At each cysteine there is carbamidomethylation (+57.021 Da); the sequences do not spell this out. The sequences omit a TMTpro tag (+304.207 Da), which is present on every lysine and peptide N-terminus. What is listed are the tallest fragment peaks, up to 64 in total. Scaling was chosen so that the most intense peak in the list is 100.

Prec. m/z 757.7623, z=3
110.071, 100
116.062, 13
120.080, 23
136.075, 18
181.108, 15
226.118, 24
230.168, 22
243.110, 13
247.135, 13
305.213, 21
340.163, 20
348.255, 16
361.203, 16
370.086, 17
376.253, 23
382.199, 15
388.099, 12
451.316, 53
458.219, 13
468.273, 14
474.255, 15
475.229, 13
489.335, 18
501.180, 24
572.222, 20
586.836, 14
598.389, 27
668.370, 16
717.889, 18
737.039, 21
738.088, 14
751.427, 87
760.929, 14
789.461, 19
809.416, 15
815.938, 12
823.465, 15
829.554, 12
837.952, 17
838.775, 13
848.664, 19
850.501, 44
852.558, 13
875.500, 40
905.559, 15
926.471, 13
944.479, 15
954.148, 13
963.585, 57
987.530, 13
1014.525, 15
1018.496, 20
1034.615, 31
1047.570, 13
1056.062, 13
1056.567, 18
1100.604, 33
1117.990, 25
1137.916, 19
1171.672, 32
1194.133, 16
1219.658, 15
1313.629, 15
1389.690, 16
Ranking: {"ALFDVLAHPQNYFK": 0.99}
Modifications: only the fixed ones; Theoretical neutral mass: 2270.2709 Da; Precursor mass error: -2.6 ppm; Bond coverage: 10 of 13
Fragment annotation: 451.316 [y1], 598.389 [y2], 875.500 [y4], 1100.604 [y6], 760.929 [y10++], 376.253 [b1], 489.335 [b2], 751.427 [b4], 850.501 [b5], 963.585 [b6], 1034.615 [b7], 1171.672 [b8], 348.255 [a1], 226.118 [internal-PQ], 243.110 [internal-QN], 340.163 [internal-PQN], 110.071 [immonium H], 120.080 [immonium F], 136.075 [immonium Y], 305.213 [whole tag]

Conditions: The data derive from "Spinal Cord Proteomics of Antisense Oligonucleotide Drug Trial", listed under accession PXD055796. Species: Homo sapiens. Sample conditions: run type: fraction series; material: spinal cord tissue; extract: high-pH reversed-phase peptide fraction; fraction: 43. The peptides result from digestion with trypsin. Which instrument and fragmentation? Orbitrap Astral and HCD.